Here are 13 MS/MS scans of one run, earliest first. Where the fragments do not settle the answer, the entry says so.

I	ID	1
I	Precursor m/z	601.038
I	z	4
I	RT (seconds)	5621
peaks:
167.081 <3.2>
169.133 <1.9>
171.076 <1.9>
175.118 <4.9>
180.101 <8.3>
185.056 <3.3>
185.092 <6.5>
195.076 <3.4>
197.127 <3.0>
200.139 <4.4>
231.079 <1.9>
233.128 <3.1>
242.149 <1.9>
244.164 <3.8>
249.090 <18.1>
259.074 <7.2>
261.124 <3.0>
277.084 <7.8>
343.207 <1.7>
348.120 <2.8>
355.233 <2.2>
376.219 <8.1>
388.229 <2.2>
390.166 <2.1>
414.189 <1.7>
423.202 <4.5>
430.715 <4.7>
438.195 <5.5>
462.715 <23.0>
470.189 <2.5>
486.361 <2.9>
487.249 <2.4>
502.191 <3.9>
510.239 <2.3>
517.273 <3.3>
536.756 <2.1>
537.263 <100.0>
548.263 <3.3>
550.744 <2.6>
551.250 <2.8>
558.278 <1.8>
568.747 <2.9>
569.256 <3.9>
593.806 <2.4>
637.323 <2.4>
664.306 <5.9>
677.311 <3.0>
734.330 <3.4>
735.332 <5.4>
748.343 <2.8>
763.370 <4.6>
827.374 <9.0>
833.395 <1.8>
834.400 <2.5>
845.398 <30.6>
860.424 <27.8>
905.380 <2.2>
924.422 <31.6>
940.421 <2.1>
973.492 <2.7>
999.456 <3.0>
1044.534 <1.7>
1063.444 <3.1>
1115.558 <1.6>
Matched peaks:
376.219 → y4+
548.263 → y6+ +GD
677.311 → y7+ +E
748.343 → y8+ +A
845.398 → y9+ +P
423.202 → y9++
973.492 → y10+ +K
487.249 → y10++
1044.534 → y11+ +A
1115.558 → y12+ +A
558.278 → y12++
593.806 → y13++ +A
637.323 → y14++ +S
261.124 → b2+ +LM[Oxidation]
390.166 → b3+ +E
940.421 → b9+
200.139 → y2-H2O+
180.101 → y4-NH3++
827.374 → y9-H2O+
197.127 → b2-CH4SO+
233.128 → a2+
470.189 → int PAEGD
Call: LM[Oxidation]ELHGEGGSTSAAAKPAEGDTGAK
Probability correct: 99%
Molecular formula: C98H161N29O39S | Bond coverage: 13 of 24 | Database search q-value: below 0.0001 | Measured neutral mass: 2400.123 Da
Further peaks fit a co-eluting peptide: M[Oxidation]EPYM[Oxidation]ENVR, 2+, precursor 600.75. Ions: y1+ 175.118, b2+ 277.084, y3+ 388.229, y4+ 517.273, y5+ 664.306, y7+ 924.422

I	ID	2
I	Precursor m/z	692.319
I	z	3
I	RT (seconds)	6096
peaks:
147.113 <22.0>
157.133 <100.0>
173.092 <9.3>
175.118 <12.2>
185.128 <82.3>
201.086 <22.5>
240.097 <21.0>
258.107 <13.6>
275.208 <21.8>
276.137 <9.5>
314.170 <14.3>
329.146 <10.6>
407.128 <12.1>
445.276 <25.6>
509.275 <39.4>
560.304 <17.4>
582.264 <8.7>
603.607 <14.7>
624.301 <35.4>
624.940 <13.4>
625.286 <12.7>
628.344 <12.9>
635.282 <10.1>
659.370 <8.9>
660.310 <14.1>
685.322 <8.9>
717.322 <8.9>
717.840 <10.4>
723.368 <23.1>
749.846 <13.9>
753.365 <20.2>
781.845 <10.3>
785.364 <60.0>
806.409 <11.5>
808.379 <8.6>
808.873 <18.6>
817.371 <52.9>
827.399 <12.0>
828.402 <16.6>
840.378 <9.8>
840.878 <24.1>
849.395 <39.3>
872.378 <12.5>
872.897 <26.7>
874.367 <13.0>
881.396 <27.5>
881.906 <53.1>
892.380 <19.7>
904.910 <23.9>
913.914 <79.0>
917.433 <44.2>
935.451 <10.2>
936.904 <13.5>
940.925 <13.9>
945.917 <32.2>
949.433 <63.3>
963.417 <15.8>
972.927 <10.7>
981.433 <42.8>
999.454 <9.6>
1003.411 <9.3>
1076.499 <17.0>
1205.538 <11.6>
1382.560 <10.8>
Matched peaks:
147.113 → y1+ +K
275.208 → y2+ +K
509.275 → y4+ +SM[Oxidation]
624.301 → y5+ +D
723.368 → y6+ +V
999.454 → y8+ +EM[Oxidation]
717.322 → y11++ +RYD
781.845 → y12++ +E
817.371 → y13++ +A
881.396 → y14++ +Q
945.917 → y15++ +E
981.433 → y16++ +A
185.128 → b2+ +LA
314.170 → b3+ +E
1076.499 → b9+
1205.538 → b10+ +E
445.276 → y4-CH4SO+
560.304 → y5-CH4SO+
659.370 → y6-CH4SO+
806.409 → y7-CH4SO+
935.451 → y8-CH4SO+
685.322 → y11-CH4SO++
749.846 → y12-CH4SO++
785.364 → y13-CH4SO++
849.395 → y14-CH4SO++
913.914 → y15-CH4SO++
936.904 → y15-H2O++
949.433 → y16-CH4SO++
972.927 → y16-NH3++
625.286 → b6-NH3+
157.133 → a2+
173.092 → int AE-CO
201.086 → int AE
240.097 → int EQ-H2O
258.107 → int EQ
276.137 → int M[Oxidation]K
329.146 → int AEQ
Call: LAEQAERYDEM[Oxidation]VDSM[Oxidation]KK
Probability correct: 99%
Molecular formula: C85H139N23O33S2 | Bond coverage: 13 of 16 | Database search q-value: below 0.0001 | Measured neutral mass: 2073.935 Da

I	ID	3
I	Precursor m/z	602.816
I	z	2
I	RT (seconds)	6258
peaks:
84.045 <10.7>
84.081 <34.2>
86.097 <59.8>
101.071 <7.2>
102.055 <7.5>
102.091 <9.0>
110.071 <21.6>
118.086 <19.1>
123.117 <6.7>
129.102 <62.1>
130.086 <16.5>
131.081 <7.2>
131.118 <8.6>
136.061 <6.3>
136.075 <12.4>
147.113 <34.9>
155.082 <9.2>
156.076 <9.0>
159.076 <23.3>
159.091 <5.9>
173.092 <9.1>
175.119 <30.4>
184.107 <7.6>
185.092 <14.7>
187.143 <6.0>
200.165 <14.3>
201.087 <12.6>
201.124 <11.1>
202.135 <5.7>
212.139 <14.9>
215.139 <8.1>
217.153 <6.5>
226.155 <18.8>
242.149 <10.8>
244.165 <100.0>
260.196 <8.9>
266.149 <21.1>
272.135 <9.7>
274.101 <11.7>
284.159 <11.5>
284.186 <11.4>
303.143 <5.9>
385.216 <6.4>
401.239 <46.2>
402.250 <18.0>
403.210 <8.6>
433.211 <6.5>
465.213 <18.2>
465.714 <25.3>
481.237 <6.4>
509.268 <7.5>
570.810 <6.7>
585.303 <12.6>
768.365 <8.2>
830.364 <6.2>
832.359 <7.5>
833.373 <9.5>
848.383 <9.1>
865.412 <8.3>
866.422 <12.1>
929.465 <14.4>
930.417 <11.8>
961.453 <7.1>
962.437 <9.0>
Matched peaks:
147.113 → y1+ +K
244.165 → y2+ +P
848.383 → b8+
481.237 → b9++ +I
129.102 → y1-H2O+
130.086 → y1-NH3+
226.155 → y2-H2O+
212.139 → b2-CH4SO+
830.364 → b8-H2O+
84.081 → imm K-NH3
86.097 → imm L/I
Call: M[Oxidation]KGDVDVSIPK
Probability correct: 90%
Molecular formula: C51H89N13O18S | Bond coverage: 3 of 10 | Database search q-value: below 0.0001 | Measured neutral mass: 1203.617 Da

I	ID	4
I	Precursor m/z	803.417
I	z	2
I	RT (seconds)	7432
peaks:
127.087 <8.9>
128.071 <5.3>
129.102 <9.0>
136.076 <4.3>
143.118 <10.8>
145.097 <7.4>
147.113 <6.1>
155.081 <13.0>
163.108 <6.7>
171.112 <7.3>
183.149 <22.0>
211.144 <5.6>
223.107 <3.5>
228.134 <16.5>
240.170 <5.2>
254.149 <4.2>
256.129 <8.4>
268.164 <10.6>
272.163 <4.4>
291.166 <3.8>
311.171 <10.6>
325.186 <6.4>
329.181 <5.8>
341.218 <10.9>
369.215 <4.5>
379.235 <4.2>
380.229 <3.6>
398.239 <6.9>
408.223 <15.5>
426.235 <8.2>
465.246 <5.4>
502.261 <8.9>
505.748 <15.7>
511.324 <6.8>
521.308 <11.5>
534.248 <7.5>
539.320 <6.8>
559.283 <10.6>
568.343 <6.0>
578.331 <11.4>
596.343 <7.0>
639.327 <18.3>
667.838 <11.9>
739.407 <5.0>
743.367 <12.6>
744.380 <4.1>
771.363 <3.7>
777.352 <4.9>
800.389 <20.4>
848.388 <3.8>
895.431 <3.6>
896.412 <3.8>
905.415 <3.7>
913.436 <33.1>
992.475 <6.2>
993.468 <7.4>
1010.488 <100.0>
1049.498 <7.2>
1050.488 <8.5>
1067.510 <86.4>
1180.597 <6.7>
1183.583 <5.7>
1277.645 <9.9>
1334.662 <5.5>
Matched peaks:
147.113 → y1+ +K
1180.597 → y9+
1277.645 → y10+ +P
639.327 → y10++
329.181 → b3+ +TLN
426.235 → b4+ +P
1183.583 → b10+
129.102 → y1-H2O+
744.380 → y12-NH3++
311.171 → b3-H2O+
408.223 → b4-H2O+
398.239 → a4+
136.076 → imm Y
Call: TLNPEWNQTVIYK
Probability correct: 45%
Other candidates: another sequence or form, 55%
Measured neutral mass: 1604.819 Da

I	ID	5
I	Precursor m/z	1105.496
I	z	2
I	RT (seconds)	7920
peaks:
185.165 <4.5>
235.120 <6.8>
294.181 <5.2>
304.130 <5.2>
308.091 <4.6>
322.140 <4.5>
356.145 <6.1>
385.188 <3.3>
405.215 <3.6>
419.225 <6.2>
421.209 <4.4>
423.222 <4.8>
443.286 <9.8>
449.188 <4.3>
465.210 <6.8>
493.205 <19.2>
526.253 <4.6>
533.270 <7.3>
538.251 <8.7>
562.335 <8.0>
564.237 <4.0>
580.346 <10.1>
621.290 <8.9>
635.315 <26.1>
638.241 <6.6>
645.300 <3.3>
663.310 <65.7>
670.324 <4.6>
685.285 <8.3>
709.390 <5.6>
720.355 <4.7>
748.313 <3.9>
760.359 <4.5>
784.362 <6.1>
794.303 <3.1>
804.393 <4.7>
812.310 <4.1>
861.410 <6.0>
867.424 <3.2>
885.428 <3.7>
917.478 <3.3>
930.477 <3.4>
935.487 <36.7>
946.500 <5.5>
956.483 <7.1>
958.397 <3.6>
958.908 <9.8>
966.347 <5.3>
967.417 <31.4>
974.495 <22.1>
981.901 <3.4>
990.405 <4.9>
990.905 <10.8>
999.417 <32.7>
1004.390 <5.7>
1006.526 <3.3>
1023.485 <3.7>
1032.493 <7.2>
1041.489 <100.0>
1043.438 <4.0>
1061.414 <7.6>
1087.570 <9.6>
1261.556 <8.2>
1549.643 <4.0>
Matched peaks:
419.225 → y5+
533.270 → y6+ +N
670.324 → y7+ +H
784.362 → y8+ +N
885.428 → y9+ +T
1032.493 → y10+ +F
1261.556 → y13+ +GGD
1549.643 → y15+ +C[Carbamidomethyl]Q
999.417 → y19++
967.417 → y19-CH4SO++
990.405 → y19-H2O++
990.905 → y19-NH3++
185.165 → a2+
Call: VIPGFM[Oxidation]C[Carbamidomethyl]QGGDFTNHNGTGGK
Probability correct: 90%
Molecular formula: C93H140N28O31S2 | Bond coverage: 9 of 20 | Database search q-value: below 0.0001 | Measured neutral mass: 2208.977 Da

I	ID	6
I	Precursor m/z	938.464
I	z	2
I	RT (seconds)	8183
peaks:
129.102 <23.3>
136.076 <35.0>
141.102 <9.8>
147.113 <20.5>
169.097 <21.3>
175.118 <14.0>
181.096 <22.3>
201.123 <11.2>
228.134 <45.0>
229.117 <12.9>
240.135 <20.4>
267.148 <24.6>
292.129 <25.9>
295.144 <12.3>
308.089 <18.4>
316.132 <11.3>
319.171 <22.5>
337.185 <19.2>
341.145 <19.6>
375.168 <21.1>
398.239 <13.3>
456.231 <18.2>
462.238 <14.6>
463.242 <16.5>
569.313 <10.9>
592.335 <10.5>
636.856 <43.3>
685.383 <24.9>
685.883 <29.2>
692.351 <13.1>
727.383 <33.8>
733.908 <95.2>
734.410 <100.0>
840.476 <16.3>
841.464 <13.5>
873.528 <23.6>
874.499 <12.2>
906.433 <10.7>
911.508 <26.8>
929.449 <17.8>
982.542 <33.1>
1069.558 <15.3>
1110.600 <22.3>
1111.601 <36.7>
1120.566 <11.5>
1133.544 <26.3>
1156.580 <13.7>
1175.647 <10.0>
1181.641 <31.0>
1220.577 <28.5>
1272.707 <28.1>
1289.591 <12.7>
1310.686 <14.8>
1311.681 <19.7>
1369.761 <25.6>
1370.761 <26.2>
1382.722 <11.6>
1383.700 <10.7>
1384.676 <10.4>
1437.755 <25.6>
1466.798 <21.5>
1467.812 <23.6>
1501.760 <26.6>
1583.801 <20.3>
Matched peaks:
147.113 → y1+ +K
1133.544 → y10+
1220.577 → y11+ +S
1501.760 → y14+ +PAL
228.134 → b2+ +VQ
375.168 → b3+ +M[Oxidation]
129.102 → y1-H2O+
1156.580 → y11-CH4SO+
1437.755 → y14-CH4SO+
929.449 → precursor-H2O++
Call: VQM[Oxidation]PALSPTM[Oxidation]EEGNIVK
Probability correct: 90%
Molecular formula: C79H134N20O28S2 | Bond coverage: 5 of 16 | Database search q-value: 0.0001 | Measured neutral mass: 1874.913 Da
Further peaks fit a co-eluting peptide: YQSNAEAQAAISALHGSR, 2+, precursor 937.47. Ions: y1+ 175.118, b2+ 292.129, y3+ 319.171, y4+ 456.231, y5+ 569.313, y7+ 727.383, y9+ 911.508, y10+ 982.542, y11+ 1110.600, y12+ 1181.641

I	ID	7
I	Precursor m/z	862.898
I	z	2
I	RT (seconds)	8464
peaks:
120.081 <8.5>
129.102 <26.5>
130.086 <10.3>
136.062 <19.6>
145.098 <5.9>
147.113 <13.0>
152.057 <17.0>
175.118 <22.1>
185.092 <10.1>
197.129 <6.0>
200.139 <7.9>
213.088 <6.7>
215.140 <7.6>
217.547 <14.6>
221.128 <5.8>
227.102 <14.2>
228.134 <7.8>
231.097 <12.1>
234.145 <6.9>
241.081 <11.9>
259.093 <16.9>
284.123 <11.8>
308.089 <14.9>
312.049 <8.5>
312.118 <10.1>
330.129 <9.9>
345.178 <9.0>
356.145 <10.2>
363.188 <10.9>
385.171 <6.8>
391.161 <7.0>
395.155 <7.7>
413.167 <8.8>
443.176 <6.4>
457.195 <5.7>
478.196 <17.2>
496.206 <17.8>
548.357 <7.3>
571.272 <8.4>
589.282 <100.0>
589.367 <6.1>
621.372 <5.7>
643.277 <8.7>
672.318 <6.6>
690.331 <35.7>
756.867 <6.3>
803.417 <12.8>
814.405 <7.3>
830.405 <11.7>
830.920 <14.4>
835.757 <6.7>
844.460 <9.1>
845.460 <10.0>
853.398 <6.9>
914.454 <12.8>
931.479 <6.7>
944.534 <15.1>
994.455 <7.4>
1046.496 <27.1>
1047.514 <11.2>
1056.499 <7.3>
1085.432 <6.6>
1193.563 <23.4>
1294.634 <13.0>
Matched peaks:
147.113 → y1+ +K
234.145 → y2+ +S
363.188 → y3+ +E
589.282 → y5+ +PE
690.331 → y6+ +T
803.417 → y7+ +L
931.479 → y8+ +Q
1046.496 → y9+ +D
1193.563 → y10+ +F
259.093 → b2+ +EE
330.129 → b3+ +A
129.102 → y1-H2O+
130.086 → y1-NH3+
345.178 → y3-H2O+
571.272 → y5-H2O+
672.318 → y6-H2O+
914.454 → y8-NH3+
241.081 → b2-H2O+
312.118 → b3-H2O+
413.167 → b4-H2O+
231.097 → a2+
197.129 → int LT-H2O
215.140 → int LT
227.102 → int PE
356.145 → int PEE
391.161 → int FDQ
443.176 → int PEES
457.195 → int TPEE
120.081 → imm F
Call: EEATTFDQLTPEESK
Probability correct: 99%
Molecular formula: C73H113N17O31 | Bond coverage: 11 of 14 | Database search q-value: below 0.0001 | Measured neutral mass: 1723.781 Da

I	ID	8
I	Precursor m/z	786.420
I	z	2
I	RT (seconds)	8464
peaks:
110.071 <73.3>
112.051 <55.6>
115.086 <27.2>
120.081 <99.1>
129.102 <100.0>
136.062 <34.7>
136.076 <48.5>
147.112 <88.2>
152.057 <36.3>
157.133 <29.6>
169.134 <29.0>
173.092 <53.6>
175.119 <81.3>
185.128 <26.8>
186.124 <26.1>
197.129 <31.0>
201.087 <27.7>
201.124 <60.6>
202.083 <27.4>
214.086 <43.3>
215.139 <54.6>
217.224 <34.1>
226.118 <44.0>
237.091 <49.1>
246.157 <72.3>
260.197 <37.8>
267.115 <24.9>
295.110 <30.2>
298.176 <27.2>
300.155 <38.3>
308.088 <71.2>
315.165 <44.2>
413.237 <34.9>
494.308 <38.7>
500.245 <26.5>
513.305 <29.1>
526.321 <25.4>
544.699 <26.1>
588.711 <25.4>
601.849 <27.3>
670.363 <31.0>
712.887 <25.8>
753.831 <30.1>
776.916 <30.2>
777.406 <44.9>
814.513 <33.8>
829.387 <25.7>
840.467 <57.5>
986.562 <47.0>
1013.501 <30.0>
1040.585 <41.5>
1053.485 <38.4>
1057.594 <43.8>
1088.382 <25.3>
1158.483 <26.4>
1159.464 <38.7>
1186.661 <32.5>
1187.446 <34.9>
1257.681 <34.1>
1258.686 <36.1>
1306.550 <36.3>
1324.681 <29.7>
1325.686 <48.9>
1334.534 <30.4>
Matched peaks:
175.119 → y1+ +R
670.363 → y6+
840.467 → y8+ +GL
1040.585 → y10+ +SL
712.887 → y14-H2O++
215.139 → a2+
777.406 → precursor-H2O++
110.071 → imm H
Call: EIAAM[Oxidation]SLGLAHSLSR
Probability correct: 90%
Molecular formula: C66H114N20O22S | Bond coverage: 4 of 14 | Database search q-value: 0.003 | Measured neutral mass: 1570.825 Da

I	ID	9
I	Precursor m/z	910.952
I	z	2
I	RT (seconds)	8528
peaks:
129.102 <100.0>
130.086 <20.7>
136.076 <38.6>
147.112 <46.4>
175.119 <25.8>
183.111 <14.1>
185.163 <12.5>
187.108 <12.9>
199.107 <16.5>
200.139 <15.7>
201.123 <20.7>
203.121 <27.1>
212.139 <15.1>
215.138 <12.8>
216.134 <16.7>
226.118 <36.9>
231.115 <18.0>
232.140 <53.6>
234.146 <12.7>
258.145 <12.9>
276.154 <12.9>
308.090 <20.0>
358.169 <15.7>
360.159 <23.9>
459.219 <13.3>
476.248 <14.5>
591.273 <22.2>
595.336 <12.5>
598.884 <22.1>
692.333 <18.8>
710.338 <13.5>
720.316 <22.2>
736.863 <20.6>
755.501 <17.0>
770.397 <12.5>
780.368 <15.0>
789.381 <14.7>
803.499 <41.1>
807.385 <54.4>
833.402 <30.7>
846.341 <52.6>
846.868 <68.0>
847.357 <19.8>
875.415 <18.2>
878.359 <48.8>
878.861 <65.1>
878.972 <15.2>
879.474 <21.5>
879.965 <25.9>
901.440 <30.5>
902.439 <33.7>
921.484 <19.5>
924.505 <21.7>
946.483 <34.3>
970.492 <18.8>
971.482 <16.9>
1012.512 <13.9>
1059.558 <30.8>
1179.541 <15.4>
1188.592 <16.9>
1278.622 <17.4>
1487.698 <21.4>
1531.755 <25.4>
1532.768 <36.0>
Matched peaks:
147.112 → y1+ +K
234.146 → y2+ +S
476.248 → y4+ +QN
591.273 → y5+ +D
720.316 → y6+ +E
833.402 → y7+ +L
946.483 → y8+ +L
1059.558 → y9+ +L
875.415 → b7+
129.102 → y1-H2O+
130.086 → y1-NH3+
216.134 → y2-H2O+
459.219 → y4-NH3+
212.139 → b2-CH4SO+
924.505 → b8-CH4SO+
970.492 → b8-H2O+
971.482 → b8-NH3+
902.439 → precursor-NH3++
Call: KM[Oxidation]EEDILLLEDQNSK
Probability correct: 99%
Molecular formula: C76H129N19O30S | Bond coverage: 8 of 14 | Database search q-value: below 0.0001 | Measured neutral mass: 1819.889 Da

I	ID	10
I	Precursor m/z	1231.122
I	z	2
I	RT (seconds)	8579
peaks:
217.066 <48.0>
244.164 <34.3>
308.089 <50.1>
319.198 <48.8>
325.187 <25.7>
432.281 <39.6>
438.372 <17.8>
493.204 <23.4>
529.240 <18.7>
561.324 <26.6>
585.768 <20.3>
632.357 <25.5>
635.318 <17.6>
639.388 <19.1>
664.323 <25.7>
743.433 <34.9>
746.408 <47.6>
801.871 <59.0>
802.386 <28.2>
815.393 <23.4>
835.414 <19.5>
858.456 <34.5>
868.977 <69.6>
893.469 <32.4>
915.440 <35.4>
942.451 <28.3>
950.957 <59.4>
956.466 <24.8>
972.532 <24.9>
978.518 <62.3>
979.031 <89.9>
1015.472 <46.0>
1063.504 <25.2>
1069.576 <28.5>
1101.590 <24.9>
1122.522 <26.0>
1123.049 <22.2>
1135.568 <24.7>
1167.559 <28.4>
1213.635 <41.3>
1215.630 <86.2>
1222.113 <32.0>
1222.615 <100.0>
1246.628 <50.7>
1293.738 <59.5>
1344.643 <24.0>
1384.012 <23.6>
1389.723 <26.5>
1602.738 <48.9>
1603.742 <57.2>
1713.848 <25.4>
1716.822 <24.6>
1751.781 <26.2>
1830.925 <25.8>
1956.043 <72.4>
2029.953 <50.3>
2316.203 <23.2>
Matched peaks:
319.198 → y3+ +TAK
432.281 → y4+ +L
561.324 → y5+ +E
632.357 → y6+ +A
746.408 → y7+ +N
1246.628 → y11+
1603.742 → y14+ +LED
802.386 → y14++
858.456 → b7+
1215.630 → b10+ +LED
1344.643 → b11+ +E
1602.738 → b13+ +EE
801.871 → b13++
915.440 → b15++ +IN
950.957 → b16++ +A
2029.953 → b17+ +E
1015.472 → b17++
664.323 → b11-NH3++
942.451 → b16-NH3++
1063.504 → b18-NH3++
1222.113 → precursor-H2O++
1222.615 → precursor-NH3++
Call: LKETTERLEDEEEINAELTAK
Probability correct: 90%
Molecular formula: C103H173N27O42 | Bond coverage: 9 of 20 | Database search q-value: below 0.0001 | Measured neutral mass: 2460.229 Da

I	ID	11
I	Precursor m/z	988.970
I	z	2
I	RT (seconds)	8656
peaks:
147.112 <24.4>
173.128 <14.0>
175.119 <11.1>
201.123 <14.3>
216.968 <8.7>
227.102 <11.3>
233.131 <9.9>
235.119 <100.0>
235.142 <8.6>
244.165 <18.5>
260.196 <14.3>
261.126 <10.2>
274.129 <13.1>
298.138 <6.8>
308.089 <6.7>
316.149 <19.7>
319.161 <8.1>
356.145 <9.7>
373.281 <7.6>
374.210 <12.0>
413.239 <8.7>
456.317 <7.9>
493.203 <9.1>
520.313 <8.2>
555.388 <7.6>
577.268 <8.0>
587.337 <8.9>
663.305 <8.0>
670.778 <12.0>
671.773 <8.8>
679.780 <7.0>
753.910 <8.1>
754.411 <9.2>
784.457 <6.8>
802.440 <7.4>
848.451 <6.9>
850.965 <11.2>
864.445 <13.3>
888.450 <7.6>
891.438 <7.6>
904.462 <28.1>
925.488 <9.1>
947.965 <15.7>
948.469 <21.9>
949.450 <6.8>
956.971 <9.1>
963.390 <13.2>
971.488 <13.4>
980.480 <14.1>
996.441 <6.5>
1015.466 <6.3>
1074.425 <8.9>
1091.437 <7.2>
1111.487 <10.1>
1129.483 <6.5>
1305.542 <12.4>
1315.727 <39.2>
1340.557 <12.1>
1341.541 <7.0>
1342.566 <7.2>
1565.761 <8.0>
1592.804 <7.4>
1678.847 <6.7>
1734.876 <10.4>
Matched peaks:
147.112 → y1+ +K
260.196 → y2+ +I
373.281 → y3+ +L
520.313 → y4+ +M[Oxidation]
848.451 → y7+ +NDV
235.119 → b2+ +HP
1129.483 → b10+
679.780 → b12++ +ND
456.317 → y4-CH4SO+
555.388 → y5-CH4SO+
784.457 → y7-CH4SO+
996.441 → b9-H2O+
1111.487 → b10-H2O+
1340.557 → b12-H2O+
1341.541 → b12-NH3+
670.778 → b12-H2O++
956.971 → precursor-CH4SO++
374.210 → int M[Oxidation]LI
Call: HPSYNSNTLDNDVM[Oxidation]LIK
Probability correct: 90%
Molecular formula: C84H133N23O30S | Bond coverage: 7 of 16 | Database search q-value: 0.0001 | Measured neutral mass: 1975.925 Da

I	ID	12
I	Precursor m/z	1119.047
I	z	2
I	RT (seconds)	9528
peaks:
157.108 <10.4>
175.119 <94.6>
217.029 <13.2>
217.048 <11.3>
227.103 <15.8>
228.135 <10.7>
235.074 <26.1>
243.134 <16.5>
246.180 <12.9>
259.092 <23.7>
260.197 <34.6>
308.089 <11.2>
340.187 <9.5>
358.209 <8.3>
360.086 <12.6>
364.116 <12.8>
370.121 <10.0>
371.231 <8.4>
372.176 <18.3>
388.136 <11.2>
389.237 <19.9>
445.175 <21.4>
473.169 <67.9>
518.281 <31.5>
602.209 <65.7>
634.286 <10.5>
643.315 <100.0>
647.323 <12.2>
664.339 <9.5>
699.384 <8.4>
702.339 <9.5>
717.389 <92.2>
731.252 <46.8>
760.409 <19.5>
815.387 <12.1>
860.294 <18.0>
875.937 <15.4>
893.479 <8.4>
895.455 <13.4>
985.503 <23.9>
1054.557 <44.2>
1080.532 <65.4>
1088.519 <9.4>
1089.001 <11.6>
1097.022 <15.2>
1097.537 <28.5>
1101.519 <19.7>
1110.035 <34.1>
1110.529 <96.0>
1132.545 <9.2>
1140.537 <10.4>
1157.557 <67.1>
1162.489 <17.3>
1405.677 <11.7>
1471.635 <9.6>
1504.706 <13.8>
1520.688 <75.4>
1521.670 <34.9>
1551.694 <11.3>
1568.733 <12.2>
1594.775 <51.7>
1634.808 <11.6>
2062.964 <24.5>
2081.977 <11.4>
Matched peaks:
175.119 → y1+ +R
717.389 → y6+
1080.532 → y9+ +TFD
1594.775 → y15+
643.315 → b7+
985.503 → b11+
1157.557 → b13+ +GD
1405.677 → b15+ +TF
1520.688 → b16+ +D
2062.964 → b21+
157.108 → y1-H2O+
699.384 → y6-H2O+
1140.537 → b13-NH3+
1110.035 → precursor-H2O++
1110.529 → precursor-NH3++
228.135 → int NL
Call: RGTGGVDTAAVGDTFDISNLDR
Probability correct: 90%
Molecular formula: C92H149N29O36 | Bond coverage: 6 of 21 | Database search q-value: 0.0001 | Measured neutral mass: 2236.079 Da

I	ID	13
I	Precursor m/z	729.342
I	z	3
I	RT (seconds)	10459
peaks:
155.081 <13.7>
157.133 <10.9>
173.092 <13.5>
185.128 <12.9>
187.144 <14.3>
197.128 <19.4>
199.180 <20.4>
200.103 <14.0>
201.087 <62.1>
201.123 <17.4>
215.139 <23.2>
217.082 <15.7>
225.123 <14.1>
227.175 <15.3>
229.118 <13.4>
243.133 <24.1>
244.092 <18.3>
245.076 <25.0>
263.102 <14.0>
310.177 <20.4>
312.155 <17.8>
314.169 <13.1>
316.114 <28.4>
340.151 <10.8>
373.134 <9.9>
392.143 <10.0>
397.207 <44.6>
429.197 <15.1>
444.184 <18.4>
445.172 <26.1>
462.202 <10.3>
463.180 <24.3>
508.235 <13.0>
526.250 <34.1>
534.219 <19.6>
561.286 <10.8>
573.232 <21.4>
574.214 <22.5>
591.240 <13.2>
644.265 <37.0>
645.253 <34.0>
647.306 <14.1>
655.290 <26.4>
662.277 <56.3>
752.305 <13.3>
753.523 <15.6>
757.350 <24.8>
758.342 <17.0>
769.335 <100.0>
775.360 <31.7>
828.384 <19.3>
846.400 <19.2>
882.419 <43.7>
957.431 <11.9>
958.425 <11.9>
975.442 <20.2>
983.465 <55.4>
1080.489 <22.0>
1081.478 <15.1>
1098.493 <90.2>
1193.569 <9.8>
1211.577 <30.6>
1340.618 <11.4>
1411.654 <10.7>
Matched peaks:
310.177 → y2+ +YK
397.207 → y3+ +S
526.250 → y4+ +E
655.290 → y5+ +E
769.335 → y6+ +N
882.419 → y7+ +L
983.465 → y8+ +T
1098.493 → y9+ +D
1211.577 → y10+ +L
1340.618 → y11+ +E
1411.654 → y12+ +A
200.103 → b2+ +QA
462.202 → b4+ +FD
591.240 → b5+ +E
662.277 → b6+ +A
775.360 → b7+ +I
846.400 → b8+ +A
975.442 → b9+ +E
508.235 → y4-H2O+
752.305 → y6-NH3+
1080.489 → y9-H2O+
1193.569 → y10-H2O+
444.184 → b4-H2O+
445.172 → b4-NH3+
573.232 → b5-H2O+
574.214 → b5-NH3+
644.265 → b6-H2O+
645.253 → b6-NH3+
757.350 → b7-H2O+
828.384 → b8-H2O+
957.431 → b9-H2O+
157.133 → int AI-CO
173.092 → int EA-CO
185.128 → int AI
187.144 → int TL-CO
197.128 → int TL-H2O
201.087 → int EA
201.123 → int LD-CO
215.139 → int TL
217.082 → int DT
225.123 → int EL-H2O
229.118 → int LD
243.133 → int EL
244.092 → int NE
245.076 → int DE
263.102 → int FD
314.169 → int EAI
316.114 → int DEA
373.134 → int NEE
392.143 → int FDE
429.197 → int DEAI
463.180 → int AFDE
Call: QAFDEAIAELDTLNEESYK
Probability correct: 99%
Molecular formula: C95H144N22O37 | Bond coverage: 15 of 18 | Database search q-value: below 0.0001 | Measured neutral mass: 2185.004 Da

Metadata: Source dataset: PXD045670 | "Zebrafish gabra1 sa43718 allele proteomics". The biological material was derived from Danio rerio. The sample: material: whole brain homogenate. Enzyme used for proteolysis: trypsin. MS used: Q Exactive.